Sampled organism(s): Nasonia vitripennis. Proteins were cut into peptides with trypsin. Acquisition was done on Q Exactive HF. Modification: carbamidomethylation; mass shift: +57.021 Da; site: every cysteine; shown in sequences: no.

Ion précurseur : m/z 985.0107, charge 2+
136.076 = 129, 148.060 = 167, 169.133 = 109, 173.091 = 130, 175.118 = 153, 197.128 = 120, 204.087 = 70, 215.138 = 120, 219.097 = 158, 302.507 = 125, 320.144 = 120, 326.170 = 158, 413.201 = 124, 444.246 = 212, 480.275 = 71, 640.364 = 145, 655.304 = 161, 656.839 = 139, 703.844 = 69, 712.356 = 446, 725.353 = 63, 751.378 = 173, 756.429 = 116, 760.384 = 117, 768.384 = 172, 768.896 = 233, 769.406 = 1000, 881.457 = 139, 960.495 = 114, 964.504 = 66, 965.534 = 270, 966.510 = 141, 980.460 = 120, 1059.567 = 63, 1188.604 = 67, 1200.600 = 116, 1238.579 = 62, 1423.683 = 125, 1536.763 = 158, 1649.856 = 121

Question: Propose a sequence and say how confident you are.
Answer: KDISPVEPVTDNQLITAE
Confidence in the match: 0.99

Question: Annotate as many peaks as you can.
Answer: y1 at 148.060, PV-CO internal at 169.133, TA internal at 173.091, PV internal at 197.128, IT internal at 215.138, y2 at 219.097, y3 at 320.144, PVE internal at 326.170, DISP internal at 413.201, b4 at 444.246, b6 at 640.364, PVTDNQ internal at 655.304, b13-NH3 2+ at 703.844, b13 2+ at 712.356, b14-NH3 2+ at 760.384, b14 2+ at 768.896, b7 at 769.406, b9 at 965.534, y11 at 1200.600, b13 at 1423.683, b14 at 1536.763, b15 at 1649.856

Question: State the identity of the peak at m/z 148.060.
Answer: m/z 148.060: y1, the last residue (E), charge 1+.